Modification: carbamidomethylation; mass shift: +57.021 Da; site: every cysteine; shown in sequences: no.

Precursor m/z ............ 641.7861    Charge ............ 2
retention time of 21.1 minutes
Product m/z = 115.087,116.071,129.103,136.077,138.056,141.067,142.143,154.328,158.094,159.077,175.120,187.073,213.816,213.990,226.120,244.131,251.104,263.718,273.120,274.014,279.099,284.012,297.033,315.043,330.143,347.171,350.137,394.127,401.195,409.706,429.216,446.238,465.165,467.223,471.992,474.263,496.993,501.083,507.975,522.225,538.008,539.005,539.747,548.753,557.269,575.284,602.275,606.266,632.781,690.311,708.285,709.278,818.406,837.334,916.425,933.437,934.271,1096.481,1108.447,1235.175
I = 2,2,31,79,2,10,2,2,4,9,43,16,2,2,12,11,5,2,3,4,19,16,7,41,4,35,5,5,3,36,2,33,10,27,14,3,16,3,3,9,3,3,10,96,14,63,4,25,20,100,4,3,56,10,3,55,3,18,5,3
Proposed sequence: ADYDKDEVGDR (prob. 99%)
Chemical formula: C52H79N15O23
Theoretical neutral mass: 1281.5473 Da
Bond coverage: 9 of 10
From protein: Thrombospondin-2 (THBS2, P35442)
Residues: 765-775
Taxon: Homo sapiens
Neutral mass: 1281.558 Da
Assignments: 136.077 is immonium Y; 158.094 is y1-NH3; 159.077 is a2; 175.120 is y1; 187.073 is b2; 244.131 is int DK; 251.104 is int DY-CO; 273.120 is y2-NH3; 279.099 is int DY; 330.143 is y3-NH3; 347.171 is y3; 350.137 is b3; 394.127 is int DYD; 401.195 is y7-NH3 2+; 409.706 is y7 2+; 429.216 is y4-NH3; 446.238 is y4; 465.165 is b4; 467.223 is y8 2+; 522.225 is int DYDK; 539.747 is y9-H2O 2+; 548.753 is y9 2+; 557.269 is y5-H2O; 575.284 is y5; 606.266 is y10 2+; 632.781 is p-H2O 2+; 690.311 is y6; 708.285 is b6; 818.406 is y7; 837.334 is b7; 933.437 is y8; 1108.447 is b10

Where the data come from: Species: Homo sapiens. Precursors were fragmented using HCD.